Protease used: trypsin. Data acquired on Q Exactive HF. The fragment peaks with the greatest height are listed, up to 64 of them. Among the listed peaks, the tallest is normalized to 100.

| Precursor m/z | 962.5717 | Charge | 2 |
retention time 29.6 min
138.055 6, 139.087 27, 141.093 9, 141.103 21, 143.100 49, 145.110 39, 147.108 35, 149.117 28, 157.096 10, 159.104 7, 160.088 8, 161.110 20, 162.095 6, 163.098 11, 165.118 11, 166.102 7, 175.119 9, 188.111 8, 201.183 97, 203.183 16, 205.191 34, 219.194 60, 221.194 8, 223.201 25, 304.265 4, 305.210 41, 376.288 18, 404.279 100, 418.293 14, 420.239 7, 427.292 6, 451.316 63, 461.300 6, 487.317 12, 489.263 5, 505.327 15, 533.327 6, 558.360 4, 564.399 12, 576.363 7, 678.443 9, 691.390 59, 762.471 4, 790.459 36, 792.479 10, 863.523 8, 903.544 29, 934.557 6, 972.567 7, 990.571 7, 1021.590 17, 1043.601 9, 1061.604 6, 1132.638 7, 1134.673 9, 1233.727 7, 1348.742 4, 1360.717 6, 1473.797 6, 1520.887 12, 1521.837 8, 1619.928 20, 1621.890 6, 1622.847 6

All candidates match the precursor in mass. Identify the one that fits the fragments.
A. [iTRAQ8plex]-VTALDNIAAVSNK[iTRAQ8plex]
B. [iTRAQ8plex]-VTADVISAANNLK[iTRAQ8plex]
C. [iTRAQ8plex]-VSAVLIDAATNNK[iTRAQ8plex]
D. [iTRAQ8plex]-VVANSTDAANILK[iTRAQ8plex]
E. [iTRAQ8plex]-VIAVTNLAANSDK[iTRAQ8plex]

Result: B, [iTRAQ8plex]-VTADVISAANNLK[iTRAQ8plex]. b and y ions matched in the spectrum: 6 for A, 20 for B, 4 for C, 6 for D and 4 for E.

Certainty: 99%
Annotation:
* 305.210 = cleaved tag
* 376.288 = a1
* 404.279 = b1
* 451.316 = y1
* 487.317 = b2-H2O
* 505.327 = b2
* 558.360 = b3-H2O
* 564.399 = y2
* 576.363 = b3
* 678.443 = y3
* 691.390 = b4
* 790.459 = b5
* 792.479 = y4
* 863.523 = y5
* 903.544 = b6
* 934.557 = y6
* 972.567 = b7-H2O
* 990.571 = b7
* 1021.590 = y7
* 1043.601 = b8-H2O
* 1061.604 = b8
* 1132.638 = b9
* 1134.673 = y8
* 1233.727 = y9
* 1360.717 = b11
* 1473.797 = b12